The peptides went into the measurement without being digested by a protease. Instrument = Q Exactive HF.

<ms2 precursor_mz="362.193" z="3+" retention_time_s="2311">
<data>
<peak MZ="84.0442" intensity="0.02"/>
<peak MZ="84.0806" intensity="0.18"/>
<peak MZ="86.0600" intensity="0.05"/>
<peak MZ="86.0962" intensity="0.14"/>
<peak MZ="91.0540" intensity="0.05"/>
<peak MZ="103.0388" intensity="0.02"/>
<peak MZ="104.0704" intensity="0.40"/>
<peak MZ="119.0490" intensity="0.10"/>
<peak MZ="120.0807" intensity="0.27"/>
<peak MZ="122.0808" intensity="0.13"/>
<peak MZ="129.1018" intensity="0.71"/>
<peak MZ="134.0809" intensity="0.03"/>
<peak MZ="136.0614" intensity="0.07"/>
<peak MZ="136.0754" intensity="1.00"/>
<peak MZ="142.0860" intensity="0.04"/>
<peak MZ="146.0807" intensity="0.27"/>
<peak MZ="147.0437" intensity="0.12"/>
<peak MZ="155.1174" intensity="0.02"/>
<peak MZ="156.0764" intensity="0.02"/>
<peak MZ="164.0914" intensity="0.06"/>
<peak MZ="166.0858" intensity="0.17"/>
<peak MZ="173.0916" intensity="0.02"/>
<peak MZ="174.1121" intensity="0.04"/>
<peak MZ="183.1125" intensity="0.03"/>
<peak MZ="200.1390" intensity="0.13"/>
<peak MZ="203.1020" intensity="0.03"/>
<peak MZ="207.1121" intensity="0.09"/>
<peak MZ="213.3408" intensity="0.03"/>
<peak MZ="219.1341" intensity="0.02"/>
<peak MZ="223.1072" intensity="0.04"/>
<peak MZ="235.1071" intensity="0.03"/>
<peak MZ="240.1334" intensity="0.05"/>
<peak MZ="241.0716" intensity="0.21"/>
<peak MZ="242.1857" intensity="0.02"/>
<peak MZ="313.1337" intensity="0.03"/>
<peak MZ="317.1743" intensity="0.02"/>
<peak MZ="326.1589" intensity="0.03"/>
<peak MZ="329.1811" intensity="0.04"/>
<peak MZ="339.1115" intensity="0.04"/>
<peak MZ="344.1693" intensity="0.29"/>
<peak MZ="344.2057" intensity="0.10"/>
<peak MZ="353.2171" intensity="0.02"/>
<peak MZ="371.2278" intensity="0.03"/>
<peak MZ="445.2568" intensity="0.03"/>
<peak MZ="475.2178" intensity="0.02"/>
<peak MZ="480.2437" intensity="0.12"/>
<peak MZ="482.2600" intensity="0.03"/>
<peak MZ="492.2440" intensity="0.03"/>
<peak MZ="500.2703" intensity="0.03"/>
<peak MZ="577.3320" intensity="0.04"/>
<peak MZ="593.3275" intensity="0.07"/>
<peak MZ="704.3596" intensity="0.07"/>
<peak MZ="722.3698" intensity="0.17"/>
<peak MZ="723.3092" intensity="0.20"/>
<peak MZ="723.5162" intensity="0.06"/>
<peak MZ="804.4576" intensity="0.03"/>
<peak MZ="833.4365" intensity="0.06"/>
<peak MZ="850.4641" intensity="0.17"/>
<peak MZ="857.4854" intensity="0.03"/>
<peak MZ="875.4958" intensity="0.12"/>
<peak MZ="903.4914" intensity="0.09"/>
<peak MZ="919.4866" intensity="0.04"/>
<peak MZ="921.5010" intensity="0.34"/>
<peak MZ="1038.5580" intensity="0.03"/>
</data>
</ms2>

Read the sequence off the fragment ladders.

Given a precursor m/z of 362.193 and a charge of 3+, the neutral mass equals 1083.557 Da.

y series, read from the C-terminus, beginning at water plus a proton (19.018):
y1 166.0858: +147.0680 = F
y2 223.1072: +57.0214 = G
y4 480.2437: +257.1365 = a gap that may be E + K, or R + T (this step gives no order)
y5 593.3275: +113.0838 = L/I
y6 722.3698: +129.0423 = E
y7 850.4641: +128.0943 = K
y8 921.5010: +71.0369 = A
Remainder from the last y ion to MH+: 163.06 = Y

In the b series, reading runs from the N-terminus and begins at a proton (1.007):
b2 235.1071: +234.0998 = a gap that may be A + Y, or F + S, or H + P (this step gives no order)
b4 492.2440: +257.1369 = a gap that may be E + K, or R + T (this step gives no order)
b? 919.4866: +427.2426 = a stretch that the mass alone does not identify
Interval from the last b ion to the full peptide (MH+ less H2O): 147.07 = F

Putting the steps together: YAKEL[gap 257.1365]GF. This is not a full sequence. L stands for leucine or isoleucine, which have the same mass.

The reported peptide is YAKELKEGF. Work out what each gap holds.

KE weighs 257.138, for the gap of 257.1365.
The whole peptide comes to 1083.560 Da, against 1083.557 measured.

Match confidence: confident
Fragment ions: y1 = 166.0858 | y2 = 223.1072 | y4 = 480.2437 | y5 = 593.3275 | y6 = 722.3698 | y7 = 850.4641 | y8 = 921.5010 | b2 = 235.1071 | b4 = 492.2440 | b8 = 919.4866 | y6-18 = 704.3596 | y7-17 = 833.4365 | y8-18 = 903.4914 | b4-17 = 475.2178 | a2 = 207.1121 | internal AK = 200.1390 | internal LK = 242.1857 | internal AKE = 329.1811 | internal KEL-18 = 353.2171 | internal KEL = 371.2278 | internal ELKE = 500.2703 | imm. E-18 = 84.0442 | imm. K-17 = 84.0806 | imm. L/I = 86.0962 | imm. F = 120.0807 | imm. Y = 136.0754